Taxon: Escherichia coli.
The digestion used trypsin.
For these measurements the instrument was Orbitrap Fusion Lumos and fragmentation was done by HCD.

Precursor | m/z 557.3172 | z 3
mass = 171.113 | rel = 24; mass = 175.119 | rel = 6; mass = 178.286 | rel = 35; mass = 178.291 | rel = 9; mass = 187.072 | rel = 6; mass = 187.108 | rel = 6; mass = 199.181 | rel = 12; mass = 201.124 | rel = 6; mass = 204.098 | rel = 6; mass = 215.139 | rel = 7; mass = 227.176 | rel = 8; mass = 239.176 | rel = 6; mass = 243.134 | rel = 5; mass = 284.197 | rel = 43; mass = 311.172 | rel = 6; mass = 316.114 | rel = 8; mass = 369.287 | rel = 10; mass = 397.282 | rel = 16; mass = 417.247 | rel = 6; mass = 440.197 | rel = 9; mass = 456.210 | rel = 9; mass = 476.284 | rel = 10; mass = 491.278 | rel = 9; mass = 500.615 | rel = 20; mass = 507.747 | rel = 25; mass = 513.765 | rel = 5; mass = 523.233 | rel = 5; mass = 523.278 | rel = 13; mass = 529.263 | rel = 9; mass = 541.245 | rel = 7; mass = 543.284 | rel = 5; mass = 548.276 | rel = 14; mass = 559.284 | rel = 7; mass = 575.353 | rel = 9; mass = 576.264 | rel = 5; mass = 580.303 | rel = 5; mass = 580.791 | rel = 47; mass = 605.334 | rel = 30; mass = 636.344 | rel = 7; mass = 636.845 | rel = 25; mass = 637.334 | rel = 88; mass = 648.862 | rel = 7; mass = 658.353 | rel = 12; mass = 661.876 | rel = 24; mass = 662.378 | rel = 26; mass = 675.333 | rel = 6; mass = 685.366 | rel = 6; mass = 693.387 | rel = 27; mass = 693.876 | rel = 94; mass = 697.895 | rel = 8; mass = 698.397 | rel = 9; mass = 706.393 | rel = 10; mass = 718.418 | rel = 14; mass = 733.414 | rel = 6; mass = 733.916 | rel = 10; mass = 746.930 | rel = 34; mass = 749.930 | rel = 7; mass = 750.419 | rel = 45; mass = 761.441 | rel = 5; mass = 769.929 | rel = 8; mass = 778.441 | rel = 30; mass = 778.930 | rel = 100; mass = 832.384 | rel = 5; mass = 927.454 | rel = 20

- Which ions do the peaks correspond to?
  * 175.119 = y(1)
* 417.247 = y(3)
* 523.278 = y(8)^2
* 580.791 = y(9)^2
* 637.334 = y(10)^2
* 693.876 = y(11)^2
* 750.419 = y(12)^2
* 500.615 = y(12)^3
* 778.930 = y(13)^2
* 171.113 = b(2)
* 284.197 = b(3)
* 397.282 = b(4)
* 491.278 = y(8)-CH4SO^2
* 605.334 = y(10)-CH4SO^2
* 661.876 = y(11)-CH4SO^2
* 685.366 = y(11)-NH3^2
* 718.418 = y(12)-CH4SO^2
* 746.930 = y(13)-CH4SO^2
* 769.929 = y(13)-H2O^2
* 369.287 = a(4)
* 199.181 = internal LL-CO
* 215.139 = internal IE-CO
* 227.176 = internal LL
* 243.134 = internal IE
* 662.378 = y(11)-CH4SO^2+i

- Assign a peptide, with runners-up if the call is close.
  1) IGLLLDM[+15.9949]PLRDIER (confidence 99%)